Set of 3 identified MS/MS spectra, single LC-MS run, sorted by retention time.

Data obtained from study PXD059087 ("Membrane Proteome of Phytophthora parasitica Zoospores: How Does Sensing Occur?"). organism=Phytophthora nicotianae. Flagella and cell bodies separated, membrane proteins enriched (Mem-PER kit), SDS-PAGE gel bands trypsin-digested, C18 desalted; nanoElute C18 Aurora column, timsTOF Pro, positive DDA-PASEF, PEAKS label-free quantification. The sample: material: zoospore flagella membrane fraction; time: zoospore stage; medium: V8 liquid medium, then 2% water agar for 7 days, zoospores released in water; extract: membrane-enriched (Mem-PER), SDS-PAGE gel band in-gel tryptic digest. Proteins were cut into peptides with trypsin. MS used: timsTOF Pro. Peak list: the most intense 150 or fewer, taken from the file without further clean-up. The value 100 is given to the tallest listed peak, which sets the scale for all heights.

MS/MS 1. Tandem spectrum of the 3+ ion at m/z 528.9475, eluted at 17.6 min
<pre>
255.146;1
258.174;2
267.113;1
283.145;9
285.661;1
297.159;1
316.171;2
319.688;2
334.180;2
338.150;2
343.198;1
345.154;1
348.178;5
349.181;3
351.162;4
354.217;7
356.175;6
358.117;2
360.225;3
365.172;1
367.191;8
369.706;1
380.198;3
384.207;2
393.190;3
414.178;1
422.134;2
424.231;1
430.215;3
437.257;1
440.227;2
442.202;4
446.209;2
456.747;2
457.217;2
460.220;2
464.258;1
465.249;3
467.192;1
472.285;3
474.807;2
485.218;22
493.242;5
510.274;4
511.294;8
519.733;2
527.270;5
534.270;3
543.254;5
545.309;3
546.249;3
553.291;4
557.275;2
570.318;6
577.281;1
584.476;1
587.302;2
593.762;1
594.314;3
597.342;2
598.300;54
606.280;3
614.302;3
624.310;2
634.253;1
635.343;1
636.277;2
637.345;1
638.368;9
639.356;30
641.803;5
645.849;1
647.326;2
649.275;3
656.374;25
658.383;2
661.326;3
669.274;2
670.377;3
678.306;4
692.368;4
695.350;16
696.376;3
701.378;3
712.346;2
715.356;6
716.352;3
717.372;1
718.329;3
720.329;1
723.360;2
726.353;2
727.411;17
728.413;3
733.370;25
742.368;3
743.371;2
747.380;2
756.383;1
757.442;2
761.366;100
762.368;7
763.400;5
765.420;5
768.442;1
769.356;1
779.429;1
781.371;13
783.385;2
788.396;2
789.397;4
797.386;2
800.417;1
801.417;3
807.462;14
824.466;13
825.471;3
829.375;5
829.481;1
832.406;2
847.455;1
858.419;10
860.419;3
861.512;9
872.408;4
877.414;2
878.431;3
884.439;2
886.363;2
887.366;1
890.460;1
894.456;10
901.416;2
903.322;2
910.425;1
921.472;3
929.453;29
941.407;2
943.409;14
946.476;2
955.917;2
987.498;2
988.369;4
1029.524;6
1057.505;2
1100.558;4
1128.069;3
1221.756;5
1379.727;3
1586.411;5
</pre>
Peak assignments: 297.159 internal-PAQ | 343.198 y3-NH3 | 356.175 b3 | 360.225 y3 | 414.178 internal-FHE | 457.217 a4 | 460.220 internal-YPAQ | 465.249 internal-PAQPA | 485.218 b4 | 511.294 y5-NH3 | 543.254 internal-HELY | 598.300 b5 | 656.374 y6 | 661.326 b12-H2O²⁺ | 727.411 y7 | 728.413 y7 13C | 733.370 a6 | 761.366 b6 | 762.368 b6 13C | 824.466 y8 | 825.471 y8 13C | 858.419 b7 | 929.453 b8 | 1029.524 a9 | 1057.505 b9
Sequence: AFHELYPAQPANVK (confidence 0.99)
Precursor mass error: +7.0 ppm | Explained intensity: 46% | Measured neutral mass: 1583.821 Da

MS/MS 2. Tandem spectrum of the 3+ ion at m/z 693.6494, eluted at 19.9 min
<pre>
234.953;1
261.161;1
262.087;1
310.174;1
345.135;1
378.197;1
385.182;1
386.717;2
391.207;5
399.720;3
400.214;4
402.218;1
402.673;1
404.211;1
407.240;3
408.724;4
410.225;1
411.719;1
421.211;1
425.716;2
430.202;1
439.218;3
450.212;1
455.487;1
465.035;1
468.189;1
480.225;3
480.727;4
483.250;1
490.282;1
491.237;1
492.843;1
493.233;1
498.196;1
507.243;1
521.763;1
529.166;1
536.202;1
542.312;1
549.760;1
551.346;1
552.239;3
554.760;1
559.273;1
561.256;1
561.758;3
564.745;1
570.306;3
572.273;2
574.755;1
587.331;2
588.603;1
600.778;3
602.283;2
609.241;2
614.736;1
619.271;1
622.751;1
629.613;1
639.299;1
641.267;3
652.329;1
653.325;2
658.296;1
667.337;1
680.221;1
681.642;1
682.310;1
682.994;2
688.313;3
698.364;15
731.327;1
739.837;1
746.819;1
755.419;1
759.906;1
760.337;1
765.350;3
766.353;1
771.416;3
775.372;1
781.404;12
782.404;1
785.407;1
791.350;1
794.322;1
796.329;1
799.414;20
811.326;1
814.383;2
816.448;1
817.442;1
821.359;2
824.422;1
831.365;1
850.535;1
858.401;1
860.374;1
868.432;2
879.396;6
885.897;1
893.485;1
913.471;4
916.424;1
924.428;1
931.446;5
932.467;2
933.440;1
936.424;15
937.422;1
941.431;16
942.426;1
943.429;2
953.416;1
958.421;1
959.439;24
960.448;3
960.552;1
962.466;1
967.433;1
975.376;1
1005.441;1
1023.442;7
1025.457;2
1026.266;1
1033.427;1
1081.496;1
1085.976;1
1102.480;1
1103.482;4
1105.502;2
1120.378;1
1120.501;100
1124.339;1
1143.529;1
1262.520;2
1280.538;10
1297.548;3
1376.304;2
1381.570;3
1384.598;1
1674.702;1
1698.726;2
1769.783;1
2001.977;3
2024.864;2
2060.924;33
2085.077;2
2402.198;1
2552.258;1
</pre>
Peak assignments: 262.087 internal-TC[+57.0215] | 310.174 y2 | 391.207 b7-H2O²⁺ | 400.214 b7²⁺ | 407.240 b4 | 421.211 y3-H2O | 439.218 y3 | 480.225 b8²⁺ | 542.312 a5 | 552.239 y9-NH3²⁺ | 570.306 b5 | 572.273 b10²⁺ | 600.778 b11²⁺ | 602.283 y4 | 698.364 b6 | 746.819 y12-NH3²⁺ | 765.350 y5 | 766.353 y5 13C | 771.416 a7 | 781.404 b7-H2O | 782.404 b7-H2O 13C | 799.414 b7 | 879.396 y6 | 931.446 a8 | 936.424 y7 | 937.422 y7 13C | 941.431 b8-H2O | 942.426 b8-H2O 13C | 953.416 y15-NH3²⁺ | 958.421 b16-NH3²⁺ | 959.439 b8 | 960.448 b8 13C | 1005.441 y8-H2O | 1023.442 y8 | 1102.480 y9-H2O | 1103.482 y9-NH3 | 1120.501 y9 | 1143.529 b10 | 1262.520 y10-H2O | 1280.538 y10 | 1297.548 b12-NH3 | 1381.570 y11 | 1769.783 b15
Sequence: GVHLYQTC[+57.0215]PSGNYYEYK (confidence 0.99)
Precursor mass error: +2.9 ppm | Explained intensity: 65% | Organism: Phytophthora nicotianae | Measured neutral mass: 2077.926 Da

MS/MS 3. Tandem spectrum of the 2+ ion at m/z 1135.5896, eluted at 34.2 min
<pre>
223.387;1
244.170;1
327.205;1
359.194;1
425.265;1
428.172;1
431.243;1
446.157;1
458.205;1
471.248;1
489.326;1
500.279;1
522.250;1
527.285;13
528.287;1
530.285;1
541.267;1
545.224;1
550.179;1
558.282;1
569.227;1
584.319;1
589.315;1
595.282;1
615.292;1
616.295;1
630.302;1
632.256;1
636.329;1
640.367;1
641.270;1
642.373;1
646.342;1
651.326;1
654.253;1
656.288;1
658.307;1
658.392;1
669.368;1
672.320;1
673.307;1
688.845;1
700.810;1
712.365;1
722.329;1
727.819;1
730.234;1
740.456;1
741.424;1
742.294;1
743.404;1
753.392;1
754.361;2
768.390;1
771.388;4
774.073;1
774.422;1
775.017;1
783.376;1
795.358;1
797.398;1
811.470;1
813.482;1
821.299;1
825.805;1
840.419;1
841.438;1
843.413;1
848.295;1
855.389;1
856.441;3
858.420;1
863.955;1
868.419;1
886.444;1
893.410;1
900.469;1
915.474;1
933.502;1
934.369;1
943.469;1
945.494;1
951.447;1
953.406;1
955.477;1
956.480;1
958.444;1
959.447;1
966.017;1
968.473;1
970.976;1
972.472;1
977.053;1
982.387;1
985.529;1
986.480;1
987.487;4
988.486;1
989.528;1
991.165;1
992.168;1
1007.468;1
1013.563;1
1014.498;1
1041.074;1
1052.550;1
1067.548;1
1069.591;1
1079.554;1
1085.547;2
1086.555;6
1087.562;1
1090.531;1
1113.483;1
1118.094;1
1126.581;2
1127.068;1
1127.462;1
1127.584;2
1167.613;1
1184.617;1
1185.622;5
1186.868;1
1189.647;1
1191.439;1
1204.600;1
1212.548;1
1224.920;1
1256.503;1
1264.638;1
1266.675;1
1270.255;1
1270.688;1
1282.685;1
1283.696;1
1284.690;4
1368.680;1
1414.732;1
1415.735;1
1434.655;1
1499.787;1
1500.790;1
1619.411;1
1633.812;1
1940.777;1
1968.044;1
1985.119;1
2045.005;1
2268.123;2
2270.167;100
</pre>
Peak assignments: 244.170 y2 | 327.205 internal-QVV | 359.194 y3 | 471.248 b4 | 527.285 y5 | 528.287 y5 13C | 530.285 a5 | 558.282 b5 | 584.319 y11-H2O²⁺ | 640.367 y6 | 672.320 b6 | 741.424 y7 | 753.392 b7-H2O | 754.361 b7-NH3 | 771.388 b7 | 840.419 b8-H2O | 856.441 y8 | 858.420 b8 | 900.469 y17²⁺ | 968.473 b9-H2O | 986.480 b9 | 987.487 y9 | 988.486 y9 13C | 1067.548 b10-H2O | 1085.547 b10 | 1086.555 y10 | 1087.562 y10 13C | 1126.581 parent-H2O²⁺ | 1127.068 parent-NH3²⁺ | 1167.613 b11-NH3 | 1184.617 b11 | 1185.622 y11 | 1266.675 b12-NH3 | 1283.696 b12 | 1284.690 y12 | 1414.732 b13 | 1415.735 b13 13C | 1499.787 y14 | 1500.790 y14 13C | 2270.167 parent
Sequence: LIDESNVSQVVVMDTIPADPK (confidence 0.90)
Precursor mass error: +5.9 ppm | Explained intensity: 84% | Measured neutral mass: 2269.165 Da